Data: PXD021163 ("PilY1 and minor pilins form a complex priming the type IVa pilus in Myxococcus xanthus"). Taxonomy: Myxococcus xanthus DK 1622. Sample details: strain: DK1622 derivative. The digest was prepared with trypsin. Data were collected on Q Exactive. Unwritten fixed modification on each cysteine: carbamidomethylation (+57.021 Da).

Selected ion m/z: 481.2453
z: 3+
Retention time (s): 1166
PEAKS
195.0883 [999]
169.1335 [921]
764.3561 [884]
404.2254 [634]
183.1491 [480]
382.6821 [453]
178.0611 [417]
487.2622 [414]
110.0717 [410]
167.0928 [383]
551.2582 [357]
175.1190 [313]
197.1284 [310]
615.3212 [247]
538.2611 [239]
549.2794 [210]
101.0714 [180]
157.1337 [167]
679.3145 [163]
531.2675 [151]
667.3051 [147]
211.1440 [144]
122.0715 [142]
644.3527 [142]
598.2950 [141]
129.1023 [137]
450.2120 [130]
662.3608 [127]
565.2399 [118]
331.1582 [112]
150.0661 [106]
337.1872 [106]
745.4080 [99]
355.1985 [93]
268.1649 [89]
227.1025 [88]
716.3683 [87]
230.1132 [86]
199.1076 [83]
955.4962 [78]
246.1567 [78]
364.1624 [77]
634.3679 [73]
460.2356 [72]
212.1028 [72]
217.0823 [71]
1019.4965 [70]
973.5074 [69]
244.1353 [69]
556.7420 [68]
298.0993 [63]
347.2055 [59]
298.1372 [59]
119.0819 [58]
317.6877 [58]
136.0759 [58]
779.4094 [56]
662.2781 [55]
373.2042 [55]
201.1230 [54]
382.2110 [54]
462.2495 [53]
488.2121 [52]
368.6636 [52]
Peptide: GHPIGSLTQM[+15.9949]GTAR, probability 0.99
Mods: oxidation on M10
Chemical formula: C59H100N20O20S
Precursor error: -0.2 ppm
Bond coverage: 10 of 13
Species: Myxococcus xanthus
Measured neutral mass: 1440.714 Da
Order taken from the database: G1-H2, P3-G5
Interpreted peaks: y1 (175.12), y2 (246.16), y3 (347.21), y4 (404.23), y5 (551.26), y6 (679.31), b2 (195.09), b5 (462.25), b6 (549.28), b7 (662.36), b8^2+ (382.21), y5-CH4SO (487.26), y6-H2O^2+ (331.16), y7-CH4SO (716.37), y10-CH4SO (973.51), y10-H2O (1019.50), y12-H2O^2+ (615.32), b6-H2O (531.27), b7-H2O (644.35), b8-H2O (745.41), b8-H2O^2+ (373.20), a2 (167.09), a7 (634.37), internal-GTA-H2O (212.10), internal-GTA (230.11), internal-PIG (268.16), internal-PIGS (355.20), immonium Q (101.07), immonium H (110.07)